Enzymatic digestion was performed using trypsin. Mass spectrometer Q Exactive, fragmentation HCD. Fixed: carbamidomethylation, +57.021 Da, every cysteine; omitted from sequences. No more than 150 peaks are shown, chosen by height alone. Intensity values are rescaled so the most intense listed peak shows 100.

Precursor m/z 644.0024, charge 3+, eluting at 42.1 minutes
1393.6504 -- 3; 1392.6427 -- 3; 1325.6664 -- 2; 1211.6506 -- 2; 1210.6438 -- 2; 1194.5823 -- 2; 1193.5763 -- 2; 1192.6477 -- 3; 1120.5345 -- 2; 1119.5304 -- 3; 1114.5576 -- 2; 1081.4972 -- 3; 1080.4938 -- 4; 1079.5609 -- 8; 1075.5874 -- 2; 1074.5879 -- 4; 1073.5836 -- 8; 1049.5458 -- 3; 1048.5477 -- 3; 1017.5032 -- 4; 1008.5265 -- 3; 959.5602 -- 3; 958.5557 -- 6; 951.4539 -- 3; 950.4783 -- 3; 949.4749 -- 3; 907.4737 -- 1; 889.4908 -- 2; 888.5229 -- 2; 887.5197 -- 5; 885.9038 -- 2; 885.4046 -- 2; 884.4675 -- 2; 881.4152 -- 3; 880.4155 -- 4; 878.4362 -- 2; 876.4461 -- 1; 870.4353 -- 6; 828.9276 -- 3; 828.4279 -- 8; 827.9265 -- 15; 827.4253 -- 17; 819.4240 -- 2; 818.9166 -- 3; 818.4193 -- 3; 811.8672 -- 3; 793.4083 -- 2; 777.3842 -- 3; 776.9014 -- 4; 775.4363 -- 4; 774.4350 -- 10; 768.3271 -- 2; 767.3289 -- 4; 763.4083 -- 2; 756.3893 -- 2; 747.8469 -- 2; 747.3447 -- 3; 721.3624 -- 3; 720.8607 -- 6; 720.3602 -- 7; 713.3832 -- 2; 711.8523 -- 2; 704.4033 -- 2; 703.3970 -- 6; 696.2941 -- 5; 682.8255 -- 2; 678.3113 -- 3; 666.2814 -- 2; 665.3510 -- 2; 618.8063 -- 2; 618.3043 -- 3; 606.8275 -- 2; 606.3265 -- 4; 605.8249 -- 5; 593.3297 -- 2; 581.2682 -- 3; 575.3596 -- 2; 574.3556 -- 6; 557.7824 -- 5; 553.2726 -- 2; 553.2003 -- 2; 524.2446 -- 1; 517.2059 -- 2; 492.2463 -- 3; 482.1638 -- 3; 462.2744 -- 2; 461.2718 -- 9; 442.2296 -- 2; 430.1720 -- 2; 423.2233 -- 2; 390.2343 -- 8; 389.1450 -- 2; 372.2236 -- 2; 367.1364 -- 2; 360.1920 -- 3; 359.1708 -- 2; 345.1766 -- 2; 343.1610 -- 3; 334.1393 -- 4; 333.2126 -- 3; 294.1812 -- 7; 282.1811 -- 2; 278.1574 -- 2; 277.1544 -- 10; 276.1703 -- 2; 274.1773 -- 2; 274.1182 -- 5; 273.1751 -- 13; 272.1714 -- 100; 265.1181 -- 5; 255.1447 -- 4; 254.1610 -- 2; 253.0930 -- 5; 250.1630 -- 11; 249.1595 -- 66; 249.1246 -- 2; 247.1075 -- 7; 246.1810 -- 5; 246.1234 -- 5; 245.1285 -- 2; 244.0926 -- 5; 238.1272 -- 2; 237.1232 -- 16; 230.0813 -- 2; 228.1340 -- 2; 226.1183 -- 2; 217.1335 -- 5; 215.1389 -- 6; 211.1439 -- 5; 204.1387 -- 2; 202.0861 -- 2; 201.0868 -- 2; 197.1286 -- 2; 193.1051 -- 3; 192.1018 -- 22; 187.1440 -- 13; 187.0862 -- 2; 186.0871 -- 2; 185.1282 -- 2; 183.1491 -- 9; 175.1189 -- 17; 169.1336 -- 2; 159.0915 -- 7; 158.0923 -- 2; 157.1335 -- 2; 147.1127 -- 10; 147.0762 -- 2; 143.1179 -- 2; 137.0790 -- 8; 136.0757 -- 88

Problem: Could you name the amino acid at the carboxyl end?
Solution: Lysine (K).

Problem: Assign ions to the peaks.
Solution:
147.1127  y1
246.1810  y2
333.2126  y3
390.2343  y4
461.2718  y5
574.3556  y6
703.3970  y7
774.4350  y8
887.5197  y9
958.5557  y10
1073.5836  y11
1210.6438  y12
605.8249  y12++
1325.6664  y13
776.9014  y15++
827.4253  y16++
277.1544  b2
720.3602  b6
372.2236  y4-H2O
711.8523  y14-NH3++
818.4193  y16-H2O++
818.9166  y16-NH3++
360.1920  b3-H2O
249.1595  a2
157.1335  internal-AL-CO
185.1282  internal-AL
187.1440  internal-IT-CO
197.1286  internal-IT-H2O
201.0868  internal-AE
215.1389  internal-IT
228.1340  internal-IN
253.0930  internal-DH
343.1610  internal-IND
367.1364  internal-NDH
482.1638  internal-NDHD
136.0757  imm. Y
137.0790  imm. Y isotope
250.1630  a2 isotope
278.1574  b2 isotope
462.2744  y5 isotope
575.3596  y6 isotope
606.3265  y12++ isotope
606.8275  y12++ 2nd isotope
704.4033  y7 isotope
721.3624  b6 isotope
775.4363  y8 isotope
819.4240  y16-NH3++ isotope
827.9265  y16++ isotope
828.4279  y16++ 2nd isotope
828.9276  y16++ 3rd isotope
888.5229  y9 isotope
959.5602  y10 isotope
1074.5879  y11 isotope
1075.5874  y11 2nd isotope
1211.6506  y12 isotope

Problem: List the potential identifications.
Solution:
#1 YITINDHDALAELAGSVK 0.99
Probable second peptide in the scan: SSPFNYALDFK, charge 2, m/z 644.82; its peaks: y2 294.1812, y5 593.3297, b6 696.2941, y6 756.3893, y7 870.4353, b8 880.4155, y8 1017.5032, y9 1114.5576